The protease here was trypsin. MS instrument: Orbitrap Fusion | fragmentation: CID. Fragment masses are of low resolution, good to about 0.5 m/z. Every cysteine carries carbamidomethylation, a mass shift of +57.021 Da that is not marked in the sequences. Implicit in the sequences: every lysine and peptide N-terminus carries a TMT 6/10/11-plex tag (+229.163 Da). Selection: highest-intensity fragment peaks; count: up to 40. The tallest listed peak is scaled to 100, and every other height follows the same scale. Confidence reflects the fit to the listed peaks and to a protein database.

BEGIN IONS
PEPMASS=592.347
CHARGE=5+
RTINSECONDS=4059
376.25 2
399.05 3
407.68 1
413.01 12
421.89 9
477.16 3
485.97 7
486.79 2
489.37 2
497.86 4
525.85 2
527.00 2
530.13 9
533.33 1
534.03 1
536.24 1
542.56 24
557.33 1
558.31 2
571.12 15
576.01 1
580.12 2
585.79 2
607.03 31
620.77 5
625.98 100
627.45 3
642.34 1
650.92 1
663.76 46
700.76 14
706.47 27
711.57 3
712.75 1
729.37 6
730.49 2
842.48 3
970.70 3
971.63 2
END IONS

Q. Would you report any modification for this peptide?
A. No modifications to list.

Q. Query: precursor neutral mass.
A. 2956.699 Da, found by subtracting 1.00728 from the m/z and multiplying the difference by 5.

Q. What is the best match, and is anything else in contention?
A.
#1 ALLDSLQLGPDSLTVHLIHEVTK [0.99]

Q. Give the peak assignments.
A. 421.89 [y5++ or b6++]; 477.16 [y2]; 530.13 [y12-H2O+++]; 542.56 [b8++]; 558.31 [y3-H2O]; 571.12 [b9++]; 607.03 [y14+++]; 625.98 [y15+++]; 663.76 [y16+++]; 706.47 [y17+++]; 729.37 [b5]; 730.49 [b5 isotope]

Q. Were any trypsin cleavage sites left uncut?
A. No missed cleavages.

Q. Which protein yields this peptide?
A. Neutral alpha-glucosidase AB (GANAB, Q14697), residues 62 to 84.

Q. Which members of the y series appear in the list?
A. y2, y14, y15, y16 and y17.

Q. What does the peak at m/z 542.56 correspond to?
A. The signal at m/z 542.56 corresponds to b8++, namely the first 8 residues (ALLDSLQL), charge 2+.